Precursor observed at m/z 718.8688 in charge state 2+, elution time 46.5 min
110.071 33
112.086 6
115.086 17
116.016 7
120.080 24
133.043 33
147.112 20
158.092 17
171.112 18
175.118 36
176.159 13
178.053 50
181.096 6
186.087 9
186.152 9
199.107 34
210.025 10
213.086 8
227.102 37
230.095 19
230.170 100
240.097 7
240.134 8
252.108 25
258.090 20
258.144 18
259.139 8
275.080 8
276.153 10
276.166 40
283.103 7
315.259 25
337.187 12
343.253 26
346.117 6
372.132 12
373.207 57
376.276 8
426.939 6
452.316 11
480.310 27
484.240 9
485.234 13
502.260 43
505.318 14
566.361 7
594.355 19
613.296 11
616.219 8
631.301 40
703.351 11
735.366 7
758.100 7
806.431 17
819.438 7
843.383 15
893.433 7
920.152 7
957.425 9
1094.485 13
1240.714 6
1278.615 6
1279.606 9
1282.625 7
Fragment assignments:
y1 175.12
y2 276.17
y4 502.26
y5 631.30
y7 843.38
y8 957.43
y9 1094.49
b1 343.25
b2 480.31
b3 594.36
b5 806.43
y1-NH3 158.09
y2-NH3 259.14
y4-NH3 485.23
y5-H2O 613.30
a1 315.26
a2 452.32
a3 566.36
immonium H 110.07
immonium R-NH3 112.09
tag ion 230.17
Best hit: [+229.1629]-IHNPDEPETR, 99%
Modified residues: a TMT 6/10/11-plex tag on the N-terminus
Precursor error: -1.9 ppm
Share of listed intensity explained: 45%
Bond coverage: 7 of 9
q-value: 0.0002
Source protein: C2 domain-containing protein 5 (C2CD5, Q86YS7)
Protein's organism: Homo sapiens

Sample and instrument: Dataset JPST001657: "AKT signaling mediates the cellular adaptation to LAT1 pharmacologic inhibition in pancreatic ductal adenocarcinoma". The sample was sourced from Homo sapiens. Sample conditions: strain: MIA PaCa-2; material: cells. Proteolysis was carried out with trypsin. The instrument used was Q Exactive.